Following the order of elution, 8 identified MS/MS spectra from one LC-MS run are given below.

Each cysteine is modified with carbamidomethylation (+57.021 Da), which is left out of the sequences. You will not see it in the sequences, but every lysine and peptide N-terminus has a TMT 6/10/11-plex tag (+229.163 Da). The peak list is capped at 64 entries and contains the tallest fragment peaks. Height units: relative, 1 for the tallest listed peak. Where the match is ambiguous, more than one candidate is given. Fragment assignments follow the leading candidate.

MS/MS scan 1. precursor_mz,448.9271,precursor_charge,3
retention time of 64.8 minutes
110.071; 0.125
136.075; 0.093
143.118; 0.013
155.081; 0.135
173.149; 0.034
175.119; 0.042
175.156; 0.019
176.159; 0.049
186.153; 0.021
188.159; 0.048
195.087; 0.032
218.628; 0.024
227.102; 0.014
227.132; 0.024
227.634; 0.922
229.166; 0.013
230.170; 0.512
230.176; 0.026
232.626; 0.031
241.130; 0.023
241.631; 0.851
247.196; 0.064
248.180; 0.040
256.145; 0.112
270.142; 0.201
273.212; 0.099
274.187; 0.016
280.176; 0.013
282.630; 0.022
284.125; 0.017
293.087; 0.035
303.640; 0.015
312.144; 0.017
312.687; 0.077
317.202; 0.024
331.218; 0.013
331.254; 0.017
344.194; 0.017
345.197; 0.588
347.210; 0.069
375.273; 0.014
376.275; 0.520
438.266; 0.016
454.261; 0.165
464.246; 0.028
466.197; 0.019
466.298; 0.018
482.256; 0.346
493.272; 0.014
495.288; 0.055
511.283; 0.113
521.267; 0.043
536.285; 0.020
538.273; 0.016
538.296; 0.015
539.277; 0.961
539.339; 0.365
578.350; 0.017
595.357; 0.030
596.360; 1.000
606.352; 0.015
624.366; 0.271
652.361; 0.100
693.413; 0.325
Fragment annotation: 376.275 is y1 | 539.339 is y2 | 596.360 is y3 | 693.413 is y4 | 347.210 is y4++ | 345.197 is b1 | 482.256 is b2 | 241.631 is b2++ | 539.277 is b3 | 270.142 is b3++ | 652.361 is b4 | 578.350 is y3-H2O | 464.246 is b2-H2O | 232.626 is b2-H2O++ | 521.267 is b3-H2O | 317.202 is a1 | 454.261 is a2 | 511.283 is a3 | 624.366 is a4 | 155.081 is internal PG | 195.087 is internal HG | 110.071 is imm. H | 136.075 is imm. Y | 230.170 is tag ion
Putative peptide: DHGLPGYK, probability 99%
Intensity explained: 77%

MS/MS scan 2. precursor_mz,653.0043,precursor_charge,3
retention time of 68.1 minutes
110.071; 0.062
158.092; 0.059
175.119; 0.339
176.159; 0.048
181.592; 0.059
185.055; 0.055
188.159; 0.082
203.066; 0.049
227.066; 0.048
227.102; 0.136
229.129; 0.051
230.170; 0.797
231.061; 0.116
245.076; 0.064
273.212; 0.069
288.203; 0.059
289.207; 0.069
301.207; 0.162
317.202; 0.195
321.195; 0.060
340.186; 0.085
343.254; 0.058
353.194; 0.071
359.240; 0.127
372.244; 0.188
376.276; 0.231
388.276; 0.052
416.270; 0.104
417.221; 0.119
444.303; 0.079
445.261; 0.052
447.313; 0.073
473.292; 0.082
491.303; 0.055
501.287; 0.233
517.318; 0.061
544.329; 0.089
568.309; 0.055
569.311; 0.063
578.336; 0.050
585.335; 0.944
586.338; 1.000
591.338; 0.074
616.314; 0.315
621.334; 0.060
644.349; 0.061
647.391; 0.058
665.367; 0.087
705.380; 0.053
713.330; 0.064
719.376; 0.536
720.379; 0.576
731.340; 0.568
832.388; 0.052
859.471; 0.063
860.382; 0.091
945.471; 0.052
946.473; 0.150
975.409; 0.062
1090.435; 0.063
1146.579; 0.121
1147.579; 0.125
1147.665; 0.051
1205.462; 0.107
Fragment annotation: 376.276 is y1 | 491.303 is y2 | 578.336 is y3 | 665.367 is y4 | 343.254 is b1 | 444.303 is b2 | 591.338 is b3 | 705.380 is b4 | 473.292 is y2-H2O | 719.376 is y5-NH3 | 230.170 is tag ion
Putative peptide: LTM(+15.99)NQASTEASSDK, probability 90%
Intensity explained: 21%
Another precursor seems to contribute: SVTSDPELAR, charge 2, m/z 652.36; its peaks: 175.119 is y1 | 359.240 is y3 | 416.270 is b2 | 517.318 is b3 | 585.335 is y5 | 945.471 is b7

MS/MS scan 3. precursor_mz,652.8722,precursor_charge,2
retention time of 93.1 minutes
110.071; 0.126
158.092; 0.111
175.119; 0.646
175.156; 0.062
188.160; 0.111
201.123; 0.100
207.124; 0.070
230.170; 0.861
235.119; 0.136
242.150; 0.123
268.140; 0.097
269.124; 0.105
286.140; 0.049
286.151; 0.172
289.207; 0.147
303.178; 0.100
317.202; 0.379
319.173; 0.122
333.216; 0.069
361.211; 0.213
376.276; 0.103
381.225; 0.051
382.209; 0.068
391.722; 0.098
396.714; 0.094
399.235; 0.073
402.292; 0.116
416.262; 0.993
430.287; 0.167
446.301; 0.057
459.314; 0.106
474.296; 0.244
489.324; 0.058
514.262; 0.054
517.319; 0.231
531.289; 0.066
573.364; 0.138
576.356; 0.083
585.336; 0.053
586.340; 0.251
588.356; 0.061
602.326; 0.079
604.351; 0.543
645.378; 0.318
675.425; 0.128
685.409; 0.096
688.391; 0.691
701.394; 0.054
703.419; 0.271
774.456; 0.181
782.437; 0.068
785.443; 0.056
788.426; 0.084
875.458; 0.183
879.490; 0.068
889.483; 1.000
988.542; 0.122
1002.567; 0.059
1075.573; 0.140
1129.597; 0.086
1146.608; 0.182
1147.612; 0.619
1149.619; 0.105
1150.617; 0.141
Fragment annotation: 175.119 is y1 | 303.178 is y2 | 416.262 is y3 | 531.289 is y4 | 602.326 is y5 | 701.394 is y6 | 788.426 is y7 | 875.458 is y8 | 988.542 is y9 | 317.202 is b1 | 430.287 is b2 | 517.319 is b3 | 604.351 is b4 | 703.419 is b5 | 774.456 is b6 | 889.483 is b7 | 1002.567 is b8 | 158.092 is y1-NH3 | 286.151 is y2-NH3 | 399.235 is y3-NH3 | 514.262 is y4-NH3 | 586.340 is b4-H2O | 685.409 is b5-H2O | 289.207 is a1 | 402.292 is a2 | 489.324 is a3 | 576.356 is a4 | 675.425 is a5 | 201.123 is internal LS | 242.150 is internal LQ | 286.140 is internal VAD | 230.170 is tag ion
Putative peptide: SLSSVADLQR, probability 99%
Intensity explained: 62%

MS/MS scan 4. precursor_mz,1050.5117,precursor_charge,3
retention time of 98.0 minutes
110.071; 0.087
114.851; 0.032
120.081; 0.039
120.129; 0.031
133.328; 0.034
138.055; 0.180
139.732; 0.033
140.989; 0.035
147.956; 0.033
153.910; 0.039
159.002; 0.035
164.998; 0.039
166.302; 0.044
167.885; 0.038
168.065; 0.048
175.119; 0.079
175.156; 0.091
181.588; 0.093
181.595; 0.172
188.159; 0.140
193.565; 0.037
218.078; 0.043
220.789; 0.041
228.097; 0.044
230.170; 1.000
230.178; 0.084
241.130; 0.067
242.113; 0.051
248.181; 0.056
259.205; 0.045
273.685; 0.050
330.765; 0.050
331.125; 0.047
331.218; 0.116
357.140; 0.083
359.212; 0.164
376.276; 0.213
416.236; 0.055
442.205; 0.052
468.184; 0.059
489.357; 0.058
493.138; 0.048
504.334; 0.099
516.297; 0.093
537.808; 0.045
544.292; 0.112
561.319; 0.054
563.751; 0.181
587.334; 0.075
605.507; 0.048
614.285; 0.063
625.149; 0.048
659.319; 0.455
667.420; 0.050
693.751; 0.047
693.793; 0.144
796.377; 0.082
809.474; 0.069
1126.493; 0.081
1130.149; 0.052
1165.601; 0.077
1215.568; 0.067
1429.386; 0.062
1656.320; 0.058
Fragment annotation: 376.276 is y1 | 504.334 is y2 | 809.474 is y5 | 1165.601 is y9 | 359.212 is b1 | 416.236 is b2 | 544.292 is b3 | 659.319 is b4 | 796.377 is b5 | 442.205 is b6++ | 1126.493 is b8 | 563.751 is b8++ | 693.793 is b10++ | 331.218 is a1 | 516.297 is a3 | 242.113 is internal PSG | 331.125 is internal SQD | 357.140 is internal PSGD | 468.184 is internal QDHS | 110.071 is imm. H | 120.081 is imm. F | 230.170 is tag ion
Putative peptide: EGQDHSQDMELVETRPSGDGTFQK, probability 99%
Intensity explained: 57%

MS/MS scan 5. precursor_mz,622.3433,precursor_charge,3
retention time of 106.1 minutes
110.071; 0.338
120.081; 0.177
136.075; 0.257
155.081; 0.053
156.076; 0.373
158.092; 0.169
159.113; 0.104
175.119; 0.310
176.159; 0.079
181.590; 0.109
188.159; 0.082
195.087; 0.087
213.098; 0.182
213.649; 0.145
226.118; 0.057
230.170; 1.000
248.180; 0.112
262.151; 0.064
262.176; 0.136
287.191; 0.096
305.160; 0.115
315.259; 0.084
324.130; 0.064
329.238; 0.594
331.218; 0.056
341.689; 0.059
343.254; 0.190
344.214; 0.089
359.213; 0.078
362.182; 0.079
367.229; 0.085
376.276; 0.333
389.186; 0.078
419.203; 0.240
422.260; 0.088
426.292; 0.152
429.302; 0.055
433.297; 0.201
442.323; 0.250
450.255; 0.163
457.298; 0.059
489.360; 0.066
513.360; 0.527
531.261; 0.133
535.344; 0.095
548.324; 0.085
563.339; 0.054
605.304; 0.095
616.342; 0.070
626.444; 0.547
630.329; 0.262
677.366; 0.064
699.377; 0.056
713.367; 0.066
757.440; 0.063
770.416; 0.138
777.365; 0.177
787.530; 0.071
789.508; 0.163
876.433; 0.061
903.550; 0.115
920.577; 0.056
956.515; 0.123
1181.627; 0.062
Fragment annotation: 175.119 is y1 | 616.342 is y5 | 329.238 is b1 | 426.292 is b2 | 158.092 is y1-NH3 | 699.377 is y6-CH4SO | 770.416 is y7-CH4SO | 956.515 is y9-CH4SO | 1181.627 is y11-CH4SO | 230.170 is tag ion
Putative peptide: VPPPPQSVAM(+15.99)AEQLR, probability 90%
Intensity explained: 26%

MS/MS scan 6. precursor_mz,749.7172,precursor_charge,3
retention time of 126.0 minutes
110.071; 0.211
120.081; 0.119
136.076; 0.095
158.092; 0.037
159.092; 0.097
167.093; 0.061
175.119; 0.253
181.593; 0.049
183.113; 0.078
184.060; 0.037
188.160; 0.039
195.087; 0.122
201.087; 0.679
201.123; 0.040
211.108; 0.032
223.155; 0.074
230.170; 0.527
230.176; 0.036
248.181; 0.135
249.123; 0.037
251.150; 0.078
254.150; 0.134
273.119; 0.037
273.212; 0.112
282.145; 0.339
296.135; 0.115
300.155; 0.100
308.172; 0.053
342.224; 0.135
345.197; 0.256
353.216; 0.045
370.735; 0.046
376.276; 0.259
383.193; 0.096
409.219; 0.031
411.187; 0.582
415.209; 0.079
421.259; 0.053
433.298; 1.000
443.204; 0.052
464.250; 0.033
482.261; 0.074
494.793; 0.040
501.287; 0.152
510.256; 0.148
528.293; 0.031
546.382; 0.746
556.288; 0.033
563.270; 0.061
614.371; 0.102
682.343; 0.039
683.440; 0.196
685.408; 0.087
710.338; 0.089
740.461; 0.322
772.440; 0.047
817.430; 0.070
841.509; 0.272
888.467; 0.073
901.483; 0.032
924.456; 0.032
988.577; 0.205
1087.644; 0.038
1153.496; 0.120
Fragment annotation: 175.119 is y1 | 817.430 is y7 | 409.219 is y7++ | 888.467 is y8 | 501.287 is b3 | 614.371 is b4 | 685.408 is b5 | 772.440 is b6 | 901.483 is b7 | 158.092 is y1-NH3 | 273.212 is a1 | 110.071 is imm. H | 136.076 is imm. Y | 159.092 is imm. W | 230.170 is tag ion
Putative peptide: AAEIASETGNWAASYHLAR, probability 90%
Intensity explained: 20%
Organism: Sus scrofa

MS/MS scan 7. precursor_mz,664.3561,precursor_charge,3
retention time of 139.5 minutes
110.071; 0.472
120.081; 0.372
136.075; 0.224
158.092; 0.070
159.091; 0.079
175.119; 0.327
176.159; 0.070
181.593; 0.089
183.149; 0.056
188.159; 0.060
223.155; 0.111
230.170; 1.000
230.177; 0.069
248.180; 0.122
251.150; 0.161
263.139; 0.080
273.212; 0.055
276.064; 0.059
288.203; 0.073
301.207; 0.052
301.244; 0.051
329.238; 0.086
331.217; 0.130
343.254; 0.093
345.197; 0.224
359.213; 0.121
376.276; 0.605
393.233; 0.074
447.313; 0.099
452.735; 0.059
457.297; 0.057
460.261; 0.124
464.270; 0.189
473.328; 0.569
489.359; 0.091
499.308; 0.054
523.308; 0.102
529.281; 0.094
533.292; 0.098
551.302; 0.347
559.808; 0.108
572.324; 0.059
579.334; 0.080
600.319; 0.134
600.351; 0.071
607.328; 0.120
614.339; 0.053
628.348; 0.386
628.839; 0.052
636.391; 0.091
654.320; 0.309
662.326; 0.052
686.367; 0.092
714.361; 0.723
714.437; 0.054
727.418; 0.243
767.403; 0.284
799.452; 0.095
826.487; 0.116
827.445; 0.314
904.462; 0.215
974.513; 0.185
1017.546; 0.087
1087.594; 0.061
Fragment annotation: 175.119 is y1 | 654.320 is y6 | 767.403 is y7 | 904.462 is y8 | 452.735 is y8++ | 1017.546 is y9 | 345.197 is b1 | 529.281 is b3 | 600.319 is b4 | 714.361 is b5 | 827.445 is b6 | 974.513 is b7 | 1087.594 is b8 | 158.092 is y1-NH3 | 572.324 is a4 | 686.367 is a5 | 799.452 is a6 | 110.071 is imm. H | 120.081 is imm. F | 230.170 is tag ion
Putative peptide: DPSANIFLHLSASSFR, probability 99%
Intensity explained: 48%

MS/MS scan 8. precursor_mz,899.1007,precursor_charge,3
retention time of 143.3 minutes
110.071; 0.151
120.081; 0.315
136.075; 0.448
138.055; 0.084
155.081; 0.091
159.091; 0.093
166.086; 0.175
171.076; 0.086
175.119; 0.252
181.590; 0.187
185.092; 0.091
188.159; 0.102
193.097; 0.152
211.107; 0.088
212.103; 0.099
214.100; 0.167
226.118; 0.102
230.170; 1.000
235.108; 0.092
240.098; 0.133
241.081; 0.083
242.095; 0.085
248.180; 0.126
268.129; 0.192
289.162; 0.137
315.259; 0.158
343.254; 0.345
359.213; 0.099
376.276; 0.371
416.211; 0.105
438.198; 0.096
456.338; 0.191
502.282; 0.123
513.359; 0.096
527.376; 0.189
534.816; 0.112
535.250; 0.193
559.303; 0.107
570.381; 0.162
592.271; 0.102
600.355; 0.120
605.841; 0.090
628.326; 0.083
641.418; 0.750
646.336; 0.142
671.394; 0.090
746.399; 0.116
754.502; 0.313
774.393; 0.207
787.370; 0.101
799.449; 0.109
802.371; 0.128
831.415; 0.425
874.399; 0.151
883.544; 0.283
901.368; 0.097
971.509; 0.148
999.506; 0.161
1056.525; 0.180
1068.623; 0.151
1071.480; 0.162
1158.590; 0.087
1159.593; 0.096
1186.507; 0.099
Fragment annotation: 175.119 is y1 | 289.162 is y2 | 343.254 is b1 | 456.338 is b2 | 527.376 is b3 | 641.418 is b4 | 754.502 is b5 | 883.544 is b6 | 1068.623 is b8 | 787.370 is y7-CH4SO | 874.399 is y8-CH4SO | 315.259 is a1 | 230.170 is tag ion
Putative peptide: ILANLEQGLAEDGGM(+15.99)SSM(+15.99)AQENR, probability 90%
Intensity explained: 36%

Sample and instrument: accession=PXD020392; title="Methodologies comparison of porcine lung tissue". Sample origin: Sus scrofa domesticus. Recorded for this sample: material: lung tissue; tmt mix: control and hydrogen sulfide inhalation lung samples; fraction: fraction 4. Proteins were proteolysed with trypsin. MS2 spectra: HCD, acquired on Orbitrap Fusion Lumos.